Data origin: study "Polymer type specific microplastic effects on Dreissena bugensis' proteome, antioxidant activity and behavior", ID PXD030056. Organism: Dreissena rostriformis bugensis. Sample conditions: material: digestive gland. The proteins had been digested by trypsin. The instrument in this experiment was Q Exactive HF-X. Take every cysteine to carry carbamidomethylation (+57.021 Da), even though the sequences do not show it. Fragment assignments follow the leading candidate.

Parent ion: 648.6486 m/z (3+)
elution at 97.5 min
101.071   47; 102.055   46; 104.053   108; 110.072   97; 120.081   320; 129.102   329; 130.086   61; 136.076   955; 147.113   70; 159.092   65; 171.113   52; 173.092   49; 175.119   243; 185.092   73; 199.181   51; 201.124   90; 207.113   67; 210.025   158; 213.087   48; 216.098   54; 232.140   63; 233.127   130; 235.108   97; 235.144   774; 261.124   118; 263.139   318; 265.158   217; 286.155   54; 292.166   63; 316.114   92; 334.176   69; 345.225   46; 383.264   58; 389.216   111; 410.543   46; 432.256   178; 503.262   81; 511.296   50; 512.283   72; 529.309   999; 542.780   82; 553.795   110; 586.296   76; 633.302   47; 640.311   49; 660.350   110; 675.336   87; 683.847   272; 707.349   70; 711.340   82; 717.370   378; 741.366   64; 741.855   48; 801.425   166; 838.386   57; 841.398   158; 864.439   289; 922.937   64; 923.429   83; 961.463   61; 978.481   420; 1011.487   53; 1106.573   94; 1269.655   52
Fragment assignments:
ion	m/z
y1	175.12
y2	232.14
y3	345.23
y4	432.26
y5	529.31
y5 2+	265.16
y6	660.35
y7	717.37
y8	864.44
y9	978.48
y10	1106.57
y10 2+	553.80
y12 2+	683.85
y13 2+	741.37
y15 2+	841.40
y16 2+	922.94
b2	263.14
b3	334.18
y5-H2O	511.30
y5-NH3	512.28
y9-NH3	961.46
y12-NH3 2+	675.34
a2	235.14
IG internal	171.11
PS internal	185.09
SI internal	201.12
YA-CO internal	207.11
DP internal	213.09
PY-CO internal	233.13
YA internal	235.11
PY internal	261.12
YK internal	292.17
AED internal	316.11
PYK internal	389.22
PYKN internal	503.26
PYKNFG internal	707.35
Imm-E	102.06
Imm-M	104.05
Imm-F	120.08
Imm-Y	136.08
Assignment: VYAEDPYKNFGMPSIGR
Confidence: near certain
Could also be: none in contention
Calculated mass: 1942.9247 Da; Share of listed intensity explained: 80%; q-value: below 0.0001; Order taken from the database: P6-Y7